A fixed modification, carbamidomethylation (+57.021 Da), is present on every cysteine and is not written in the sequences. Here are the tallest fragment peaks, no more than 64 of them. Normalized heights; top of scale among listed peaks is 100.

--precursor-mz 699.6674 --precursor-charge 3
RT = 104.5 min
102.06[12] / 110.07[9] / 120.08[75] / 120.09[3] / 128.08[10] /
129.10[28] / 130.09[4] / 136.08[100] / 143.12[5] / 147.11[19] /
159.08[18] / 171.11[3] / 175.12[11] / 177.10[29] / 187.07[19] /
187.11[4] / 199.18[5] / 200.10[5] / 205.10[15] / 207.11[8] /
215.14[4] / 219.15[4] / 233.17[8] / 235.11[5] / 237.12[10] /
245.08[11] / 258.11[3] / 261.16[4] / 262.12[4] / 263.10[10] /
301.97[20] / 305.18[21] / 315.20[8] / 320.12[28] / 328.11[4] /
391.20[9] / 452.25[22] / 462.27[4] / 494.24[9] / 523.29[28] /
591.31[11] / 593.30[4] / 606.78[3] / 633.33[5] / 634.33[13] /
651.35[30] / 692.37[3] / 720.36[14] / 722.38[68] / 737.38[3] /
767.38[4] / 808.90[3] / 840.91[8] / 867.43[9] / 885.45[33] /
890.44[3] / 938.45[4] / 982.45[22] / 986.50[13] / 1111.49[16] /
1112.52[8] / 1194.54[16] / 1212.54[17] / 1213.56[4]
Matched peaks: Imm-E (102.06), Imm-F (120.08), y1-18 (129.10), y1-17 (130.09), Imm-Y (136.08), y1 (147.11), internal-GT (159.08), internal-FG-28 (177.10), internal-SV (187.11), internal-AQ (200.10), internal-FG (205.10), internal-YA-28 (207.11), internal-YA (235.11), internal-DE (245.08), internal-FD (263.10), y3 (305.18), b3 (315.20), y4 (452.25), b4 (462.27), y5 (523.29), b5 (591.31), b10(2+) (606.78), y6-18 (633.33), y6-17 (634.33), y6 (651.35), b6 (720.36), y7 (722.38), b7 (867.43), y8 (885.45), b8 (982.45), y9 (986.50), b9 (1111.49), b10-18 (1194.54), b10 (1212.54)
Best hit: KSVFEEFDETYAQAFGTK (high)
Modifications: none; Precursor mass error: +3.1 ppm; Share of listed intensity explained: 76%; Bond coverage: 14 of 17; Precursor neutral mass: 2095.980 Da; Stretches of unproven order: K1-V3, G16-T17

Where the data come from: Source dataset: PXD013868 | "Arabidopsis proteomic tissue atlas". Species: Arabidopsis thaliana. The sample: strain: Columbia-0; genotype: wild type. Protein digestion was performed with trypsin. These are HCD spectra acquired on Q Exactive HF.